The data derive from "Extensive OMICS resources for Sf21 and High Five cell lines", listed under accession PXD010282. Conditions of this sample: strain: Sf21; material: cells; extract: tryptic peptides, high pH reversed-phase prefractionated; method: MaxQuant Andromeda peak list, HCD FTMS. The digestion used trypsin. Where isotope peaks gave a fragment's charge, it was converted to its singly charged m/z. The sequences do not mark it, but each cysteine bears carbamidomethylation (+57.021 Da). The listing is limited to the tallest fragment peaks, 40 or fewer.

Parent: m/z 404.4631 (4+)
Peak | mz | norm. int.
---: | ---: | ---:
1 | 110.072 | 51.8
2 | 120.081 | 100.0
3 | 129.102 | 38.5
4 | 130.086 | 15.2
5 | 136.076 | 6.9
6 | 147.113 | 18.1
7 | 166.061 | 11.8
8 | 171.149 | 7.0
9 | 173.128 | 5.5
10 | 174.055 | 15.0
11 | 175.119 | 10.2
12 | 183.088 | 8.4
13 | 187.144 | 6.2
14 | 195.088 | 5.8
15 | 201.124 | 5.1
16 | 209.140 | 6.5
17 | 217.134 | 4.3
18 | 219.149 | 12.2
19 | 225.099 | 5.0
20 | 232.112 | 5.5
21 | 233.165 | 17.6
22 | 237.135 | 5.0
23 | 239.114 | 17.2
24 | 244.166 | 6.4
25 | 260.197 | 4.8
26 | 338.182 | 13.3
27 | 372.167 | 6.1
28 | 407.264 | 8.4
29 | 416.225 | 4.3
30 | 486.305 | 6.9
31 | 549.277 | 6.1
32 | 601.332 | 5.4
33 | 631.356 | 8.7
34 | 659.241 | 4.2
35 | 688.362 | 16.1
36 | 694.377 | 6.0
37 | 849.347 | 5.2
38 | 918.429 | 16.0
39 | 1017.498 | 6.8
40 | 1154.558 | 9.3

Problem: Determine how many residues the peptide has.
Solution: Number of residues: 14.

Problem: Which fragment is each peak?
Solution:
ion	m/z
y1	147.113
y2	260.197
y3	407.264
y5	631.356
y8	918.429
y9	1017.498
y10	1154.558
y1-H2O	129.102
y1-NH3	130.086
a2	233.165
internal VT-CO	173.128
internal VT	201.124
internal HV-CO	209.140
internal SH	225.099
internal HV	237.135
internal TH	239.114
internal VTH	338.182
internal SHF	372.167
Imm-H	110.072
Imm-F	120.081

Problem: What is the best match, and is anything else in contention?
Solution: LFVTHVDGDSHFLK [99%]